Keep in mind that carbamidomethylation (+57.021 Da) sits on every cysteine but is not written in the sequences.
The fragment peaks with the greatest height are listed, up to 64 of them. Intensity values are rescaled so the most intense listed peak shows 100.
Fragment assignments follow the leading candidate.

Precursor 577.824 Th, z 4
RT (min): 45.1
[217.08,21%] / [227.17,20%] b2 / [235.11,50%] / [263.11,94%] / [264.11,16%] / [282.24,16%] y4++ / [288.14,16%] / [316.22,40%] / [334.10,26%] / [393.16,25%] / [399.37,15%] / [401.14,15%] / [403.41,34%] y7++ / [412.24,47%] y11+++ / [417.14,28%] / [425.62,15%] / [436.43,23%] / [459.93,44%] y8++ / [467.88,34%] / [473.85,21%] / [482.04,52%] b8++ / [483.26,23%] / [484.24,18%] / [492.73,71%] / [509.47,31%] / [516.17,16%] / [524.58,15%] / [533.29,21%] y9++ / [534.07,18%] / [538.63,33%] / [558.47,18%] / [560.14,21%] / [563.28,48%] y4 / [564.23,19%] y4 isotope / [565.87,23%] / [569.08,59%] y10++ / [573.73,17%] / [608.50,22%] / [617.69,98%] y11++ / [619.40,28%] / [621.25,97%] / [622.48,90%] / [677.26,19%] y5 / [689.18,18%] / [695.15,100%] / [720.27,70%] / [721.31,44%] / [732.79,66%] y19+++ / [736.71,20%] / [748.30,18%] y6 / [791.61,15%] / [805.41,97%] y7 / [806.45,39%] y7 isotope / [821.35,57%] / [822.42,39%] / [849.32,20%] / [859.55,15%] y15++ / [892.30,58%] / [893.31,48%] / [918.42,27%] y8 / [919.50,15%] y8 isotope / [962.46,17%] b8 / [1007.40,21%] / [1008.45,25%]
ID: IINIHHSFLPAFIGANPYKR 0.99
PTMs: none
Monoisotopic mass: 2307.2640 Da
Cleavages seen: 12 of 19
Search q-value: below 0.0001
Taxon: Bacillus subtilis
Observed mass: 2307.267 Da
Order not shown by the fragments: N3-H5, H6-F8, P17-R20

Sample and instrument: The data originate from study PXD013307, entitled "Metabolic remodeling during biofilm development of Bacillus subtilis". The sample material stems from Bacillus subtilis subsp. subtilis NCIB 3610 = ATCC 6051 = DSM 10. Conditions of this sample: strain: NCIB 3610; material: pellicle biofilm cells; time: 28 h. The digesting enzyme was trypsin. Spectra were acquired by HCD fragmentation. Fragment m/z values are accurate only to about 0.5.